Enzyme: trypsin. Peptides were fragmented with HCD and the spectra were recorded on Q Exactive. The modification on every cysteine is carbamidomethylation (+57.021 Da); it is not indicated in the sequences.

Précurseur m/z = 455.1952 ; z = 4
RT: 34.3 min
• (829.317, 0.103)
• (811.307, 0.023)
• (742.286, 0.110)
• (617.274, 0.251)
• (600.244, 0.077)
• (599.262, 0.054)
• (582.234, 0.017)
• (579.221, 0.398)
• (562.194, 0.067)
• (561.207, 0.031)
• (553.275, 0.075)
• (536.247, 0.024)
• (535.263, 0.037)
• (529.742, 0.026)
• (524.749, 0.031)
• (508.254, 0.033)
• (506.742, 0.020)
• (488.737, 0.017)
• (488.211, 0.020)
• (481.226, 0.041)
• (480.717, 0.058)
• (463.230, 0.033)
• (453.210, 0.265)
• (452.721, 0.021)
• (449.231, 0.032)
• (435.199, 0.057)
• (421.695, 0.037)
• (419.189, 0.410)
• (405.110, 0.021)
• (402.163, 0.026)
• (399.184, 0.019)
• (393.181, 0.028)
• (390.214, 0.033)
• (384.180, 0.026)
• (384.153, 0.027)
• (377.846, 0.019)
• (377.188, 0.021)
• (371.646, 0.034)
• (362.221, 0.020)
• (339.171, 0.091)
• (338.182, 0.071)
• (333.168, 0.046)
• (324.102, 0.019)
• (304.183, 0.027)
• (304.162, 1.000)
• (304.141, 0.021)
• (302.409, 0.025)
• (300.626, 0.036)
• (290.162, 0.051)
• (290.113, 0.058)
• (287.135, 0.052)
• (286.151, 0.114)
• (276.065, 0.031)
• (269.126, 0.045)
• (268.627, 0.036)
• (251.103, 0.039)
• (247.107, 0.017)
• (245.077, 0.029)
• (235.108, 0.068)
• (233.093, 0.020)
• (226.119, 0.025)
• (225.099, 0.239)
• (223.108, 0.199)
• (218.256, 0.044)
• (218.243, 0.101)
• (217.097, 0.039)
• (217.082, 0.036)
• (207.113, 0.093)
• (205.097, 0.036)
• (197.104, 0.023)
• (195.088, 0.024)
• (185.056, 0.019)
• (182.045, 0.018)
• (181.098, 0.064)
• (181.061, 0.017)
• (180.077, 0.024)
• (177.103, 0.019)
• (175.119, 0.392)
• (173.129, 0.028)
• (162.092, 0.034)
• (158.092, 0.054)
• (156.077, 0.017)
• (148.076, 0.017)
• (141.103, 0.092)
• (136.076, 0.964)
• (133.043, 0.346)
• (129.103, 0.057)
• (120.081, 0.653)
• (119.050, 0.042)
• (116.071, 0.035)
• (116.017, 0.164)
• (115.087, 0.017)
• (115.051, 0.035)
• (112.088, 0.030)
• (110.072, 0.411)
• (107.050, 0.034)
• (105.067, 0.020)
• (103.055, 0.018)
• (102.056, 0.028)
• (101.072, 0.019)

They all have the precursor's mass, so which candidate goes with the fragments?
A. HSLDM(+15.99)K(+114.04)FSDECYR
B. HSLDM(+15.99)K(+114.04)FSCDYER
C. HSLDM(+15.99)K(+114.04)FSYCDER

C, sequence HSLDM(+15.99)K(+114.04)FSYCDER. Matched b and y ion counts: 10 for A, 11 for B and 14 for C.

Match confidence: 99%
Labelled peaks:
102.056 → Imm-E
110.072 → Imm-H
112.088 → Imm-R-NH3
120.081 → Imm-F
133.043 → Imm-C(cam)
136.076 → Imm-Y
158.092 → y1-NH3
175.119 → y1
197.104 → a2
207.113 → internal FS-CO
217.082 → internal DE-CO
217.097 → internal FS-H2O
223.108 → internal SY-CO
225.099 → b2
233.093 → internal SY-H2O
235.108 → internal FS
245.077 → internal DE
251.103 → internal SY
276.065 → internal CD
286.151 → y2-H2O
287.135 → y2-NH3
290.113 → y4(2+)
300.626 → b5(2+)
304.162 → y2
324.102 → internal YC
338.182 → b3
362.221 → internal K(+114.04)F-CO
371.646 → y5(2+)
390.214 → internal K(+114.04)F
402.163 → y3-NH3
405.110 → internal CDE
419.189 → y3
421.695 → b6(2+)
435.199 → b4-H2O
453.210 → b4
529.742 → b8-H2O(2+)
536.247 → b5-CH4SO
561.207 → y4-H2O
562.194 → y4-NH3
579.221 → y4
582.234 → b5-H2O
600.244 → b5
742.286 → y5
811.307 → y6-H2O
829.317 → y6